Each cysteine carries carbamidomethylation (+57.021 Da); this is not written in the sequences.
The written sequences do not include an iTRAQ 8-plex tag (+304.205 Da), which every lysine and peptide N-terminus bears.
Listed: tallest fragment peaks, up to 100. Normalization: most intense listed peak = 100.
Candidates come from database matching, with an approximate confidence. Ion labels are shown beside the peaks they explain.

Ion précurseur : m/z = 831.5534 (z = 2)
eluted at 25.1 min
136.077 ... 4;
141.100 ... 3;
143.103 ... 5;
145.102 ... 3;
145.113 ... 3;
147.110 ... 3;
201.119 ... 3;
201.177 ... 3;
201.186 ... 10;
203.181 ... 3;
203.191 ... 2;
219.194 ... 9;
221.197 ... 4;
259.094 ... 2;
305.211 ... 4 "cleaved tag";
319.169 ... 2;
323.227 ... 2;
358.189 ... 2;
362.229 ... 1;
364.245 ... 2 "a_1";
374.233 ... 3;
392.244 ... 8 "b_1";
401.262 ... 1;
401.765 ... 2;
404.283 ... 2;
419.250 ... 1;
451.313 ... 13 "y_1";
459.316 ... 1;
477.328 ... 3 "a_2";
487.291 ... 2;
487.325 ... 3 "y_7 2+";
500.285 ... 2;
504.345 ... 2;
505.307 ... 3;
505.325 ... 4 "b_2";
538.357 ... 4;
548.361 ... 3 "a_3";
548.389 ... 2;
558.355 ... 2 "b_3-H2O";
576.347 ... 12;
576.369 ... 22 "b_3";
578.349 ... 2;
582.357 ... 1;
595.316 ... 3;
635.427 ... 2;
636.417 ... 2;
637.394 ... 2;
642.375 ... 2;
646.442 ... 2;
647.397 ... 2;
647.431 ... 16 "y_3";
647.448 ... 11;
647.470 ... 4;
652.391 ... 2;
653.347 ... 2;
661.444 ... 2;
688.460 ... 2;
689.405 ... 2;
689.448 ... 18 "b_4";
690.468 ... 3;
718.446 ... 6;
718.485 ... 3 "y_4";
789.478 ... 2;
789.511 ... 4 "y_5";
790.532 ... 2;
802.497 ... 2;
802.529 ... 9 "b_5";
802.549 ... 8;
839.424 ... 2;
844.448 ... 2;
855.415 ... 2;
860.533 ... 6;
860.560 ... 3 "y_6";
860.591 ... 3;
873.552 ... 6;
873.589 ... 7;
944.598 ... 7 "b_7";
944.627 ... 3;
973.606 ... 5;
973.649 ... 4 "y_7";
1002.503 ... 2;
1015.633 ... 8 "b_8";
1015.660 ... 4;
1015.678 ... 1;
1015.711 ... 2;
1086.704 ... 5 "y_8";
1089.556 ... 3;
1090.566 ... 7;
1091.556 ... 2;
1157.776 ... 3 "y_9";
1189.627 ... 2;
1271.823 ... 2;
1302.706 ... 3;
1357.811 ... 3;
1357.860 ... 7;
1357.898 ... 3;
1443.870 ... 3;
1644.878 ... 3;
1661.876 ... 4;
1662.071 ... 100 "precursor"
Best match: SLAIIAAAPVK (99%)
Molecular formula: C63[13C]14H136N18[15N]2O19
Intensity explained: 49%
Stretches of unproven order: P9-V10

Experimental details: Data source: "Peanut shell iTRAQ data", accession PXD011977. Species of origin: Arachis hypogaea. Protease used: trypsin. Data acquired on TripleTOF 5600.